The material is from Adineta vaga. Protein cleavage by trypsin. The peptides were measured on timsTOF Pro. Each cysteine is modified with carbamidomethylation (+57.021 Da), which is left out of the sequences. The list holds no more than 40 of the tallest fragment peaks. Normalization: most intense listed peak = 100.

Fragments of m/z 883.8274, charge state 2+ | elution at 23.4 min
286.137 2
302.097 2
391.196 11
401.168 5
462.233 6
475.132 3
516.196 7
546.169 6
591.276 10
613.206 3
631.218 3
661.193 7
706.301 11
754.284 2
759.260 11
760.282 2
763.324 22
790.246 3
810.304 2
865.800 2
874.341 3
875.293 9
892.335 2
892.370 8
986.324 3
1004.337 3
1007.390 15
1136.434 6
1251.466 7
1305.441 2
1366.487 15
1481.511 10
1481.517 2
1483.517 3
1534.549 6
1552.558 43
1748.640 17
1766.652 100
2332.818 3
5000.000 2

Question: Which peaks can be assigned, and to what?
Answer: 391.20 y3 | 462.23 y4 | 591.28 y5 | 706.30 y6 | 763.32 y7 | 892.37 y8 | 1136.43 y10 | 1251.47 y11 | 1366.49 y12 | 1481.52 y13 | 286.14 b3 | 401.17 b4 | 516.20 b5 | 631.22 b6 | 875.29 b8 | 1004.34 b9 | 1305.44 b12 | 810.30 b15++ | 613.21 b6-H2O | 986.32 b9-H2O | 1766.65 p | 302.10 internal EGD | 475.13 internal DDDE

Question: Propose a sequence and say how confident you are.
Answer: EVGDDDDEEGDEASRE
Confidence: 95%
Competing matches: none

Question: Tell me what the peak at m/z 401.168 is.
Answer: The signal at m/z 401.168 is annotated b4: the first 4 residues (EVGD), charge 1+.